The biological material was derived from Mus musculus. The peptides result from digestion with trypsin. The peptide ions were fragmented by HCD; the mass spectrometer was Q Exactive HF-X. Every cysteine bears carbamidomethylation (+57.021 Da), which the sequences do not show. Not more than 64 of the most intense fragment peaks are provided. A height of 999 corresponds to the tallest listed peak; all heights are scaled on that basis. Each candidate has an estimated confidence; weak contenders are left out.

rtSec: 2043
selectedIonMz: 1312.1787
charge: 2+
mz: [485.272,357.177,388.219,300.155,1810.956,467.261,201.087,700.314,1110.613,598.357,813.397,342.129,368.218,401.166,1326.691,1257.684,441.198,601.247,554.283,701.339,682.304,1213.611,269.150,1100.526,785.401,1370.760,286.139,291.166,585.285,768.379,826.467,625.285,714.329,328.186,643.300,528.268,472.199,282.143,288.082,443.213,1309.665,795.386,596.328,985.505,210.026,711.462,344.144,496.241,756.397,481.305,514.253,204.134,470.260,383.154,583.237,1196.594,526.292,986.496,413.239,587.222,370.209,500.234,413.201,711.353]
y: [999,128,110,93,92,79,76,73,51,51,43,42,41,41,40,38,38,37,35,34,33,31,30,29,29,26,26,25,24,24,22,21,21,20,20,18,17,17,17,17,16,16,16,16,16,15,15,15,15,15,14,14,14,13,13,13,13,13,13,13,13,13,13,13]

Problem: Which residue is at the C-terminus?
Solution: K (lysine).

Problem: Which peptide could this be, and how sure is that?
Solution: AEVLDDGLPEDVLFGNLDLLPPSGK (firm)

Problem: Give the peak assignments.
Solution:
b2: 201.087
y2: 204.134
b3-H2O: 282.143
internal DGL: 286.139
internal DDG: 288.082
y3: 291.166
b3: 300.155
internal VLD: 328.186
internal PED: 342.129
internal LDD: 344.144
y4-H2O: 370.209
y4: 388.219
internal LDDG: 401.166
b4: 413.239
internal PEDV: 441.198
internal VLDD: 443.213
y5-H2O: 467.261
y5: 485.272
b5: 528.268
internal PEDVL: 554.283
y6: 598.357
b6-H2O: 625.285
b7-H2O: 682.304
b7: 700.314
a8: 785.401
b8-H2O: 795.386
b8: 813.397
y8: 826.467
y11: 1110.613
y12: 1257.684
y13: 1370.760
y17: 1810.956

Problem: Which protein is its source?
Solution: Cell cycle and apoptosis regulator protein 2 (Ccar2, Q8VDP4), residues 763 to 787.

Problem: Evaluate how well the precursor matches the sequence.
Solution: Expected m/z 1312.1787; deviation 0.0 ppm.

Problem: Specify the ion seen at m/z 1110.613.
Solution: m/z 1110.613 is assigned as y11, that is, the last 11 residues (GNLDLLPPSGK), charge 1+.